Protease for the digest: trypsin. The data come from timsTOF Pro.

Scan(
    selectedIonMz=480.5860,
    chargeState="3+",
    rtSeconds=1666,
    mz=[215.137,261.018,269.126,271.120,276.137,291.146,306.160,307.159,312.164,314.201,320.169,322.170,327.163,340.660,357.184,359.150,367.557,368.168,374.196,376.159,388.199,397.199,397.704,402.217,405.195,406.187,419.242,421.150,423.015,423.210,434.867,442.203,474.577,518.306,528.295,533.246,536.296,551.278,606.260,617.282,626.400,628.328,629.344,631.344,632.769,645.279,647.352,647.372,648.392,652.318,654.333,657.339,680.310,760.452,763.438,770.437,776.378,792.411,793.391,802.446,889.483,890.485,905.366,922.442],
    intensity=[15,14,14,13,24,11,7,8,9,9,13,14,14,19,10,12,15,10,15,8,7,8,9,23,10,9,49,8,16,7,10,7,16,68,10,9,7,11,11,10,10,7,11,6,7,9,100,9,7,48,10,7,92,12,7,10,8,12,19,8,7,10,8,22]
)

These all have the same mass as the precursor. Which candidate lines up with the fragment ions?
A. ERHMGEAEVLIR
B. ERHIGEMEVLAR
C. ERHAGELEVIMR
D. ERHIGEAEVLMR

Final answer: C, ERHAGELEVIMR. Count the b and y ions that match: 2 for A, 2 for B, 14 for C and 9 for D.

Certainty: almost certain
Ion assignments: {"b2-NH3+": 269.126, "b5++": 276.137, "y2+": 306.160, "b6++": 340.660, "b7-H2O++": 388.199, "b7++": 397.199, "y3-NH3+": 402.217, "b3-H2O+": 405.195, "b3-NH3+": 406.187, "y3+": 419.242, "b3+": 423.210, "prec-H2O+++": 474.577, "y4+": 518.306, "b5+": 551.278, "y5-H2O+": 629.344, "y5+": 647.352, "a6+": 652.318, "b6+": 680.310, "y6+": 760.452, "b7-NH3+": 776.378, "b7+": 793.391, "y7+": 889.483, "b8+": 922.442}